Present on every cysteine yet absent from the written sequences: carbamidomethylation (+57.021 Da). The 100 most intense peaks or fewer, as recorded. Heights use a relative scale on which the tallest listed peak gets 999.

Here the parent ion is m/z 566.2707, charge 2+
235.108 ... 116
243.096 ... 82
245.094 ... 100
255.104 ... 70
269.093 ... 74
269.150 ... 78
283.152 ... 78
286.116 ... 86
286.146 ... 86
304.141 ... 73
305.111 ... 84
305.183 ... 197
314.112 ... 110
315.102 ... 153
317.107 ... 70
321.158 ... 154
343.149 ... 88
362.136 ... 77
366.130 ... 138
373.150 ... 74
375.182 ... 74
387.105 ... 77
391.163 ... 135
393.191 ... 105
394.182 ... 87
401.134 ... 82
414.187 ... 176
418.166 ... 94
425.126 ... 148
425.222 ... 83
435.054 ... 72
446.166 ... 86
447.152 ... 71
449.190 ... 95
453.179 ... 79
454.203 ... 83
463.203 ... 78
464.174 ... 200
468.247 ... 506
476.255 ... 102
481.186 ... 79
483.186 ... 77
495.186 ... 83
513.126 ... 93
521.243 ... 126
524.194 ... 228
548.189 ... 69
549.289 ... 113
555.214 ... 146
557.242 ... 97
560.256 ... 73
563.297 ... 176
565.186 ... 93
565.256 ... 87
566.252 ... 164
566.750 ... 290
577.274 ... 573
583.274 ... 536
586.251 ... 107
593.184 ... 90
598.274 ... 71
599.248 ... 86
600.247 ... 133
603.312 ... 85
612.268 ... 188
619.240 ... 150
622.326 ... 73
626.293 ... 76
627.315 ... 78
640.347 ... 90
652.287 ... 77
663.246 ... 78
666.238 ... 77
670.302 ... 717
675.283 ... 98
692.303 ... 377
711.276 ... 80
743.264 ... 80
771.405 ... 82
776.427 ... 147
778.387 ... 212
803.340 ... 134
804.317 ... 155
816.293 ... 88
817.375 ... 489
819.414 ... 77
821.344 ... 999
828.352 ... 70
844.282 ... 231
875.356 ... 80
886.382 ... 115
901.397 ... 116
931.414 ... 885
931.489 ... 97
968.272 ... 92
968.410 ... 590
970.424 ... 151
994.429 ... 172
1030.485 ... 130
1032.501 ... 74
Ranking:
- TVNFSDYTGK	99%
Elemental formula: C50H74N12O18
Calculated monoisotopic mass: 1130.5244 Da
Precursor error: +2.2 ppm
Bond coverage: 7 of 9
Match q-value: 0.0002
Protein match: Uncharacterized protein (A0A8D0CRY9)
Neutral mass: 1130.527 Da
Stretches of unproven order: T8-K10
Annotation: 305.183 [y(3)], 468.247 [y(4)], 583.274 [y(5)], 670.302 [y(6)], 817.375 [y(7)], 931.414 [y(8)], 1030.485 [y(9)], 968.410 [b(9)-NH3], 366.130 [int. SDY]

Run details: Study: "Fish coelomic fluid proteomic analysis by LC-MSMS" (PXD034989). Protease: trypsin. Data were collected on timsTOF Pro.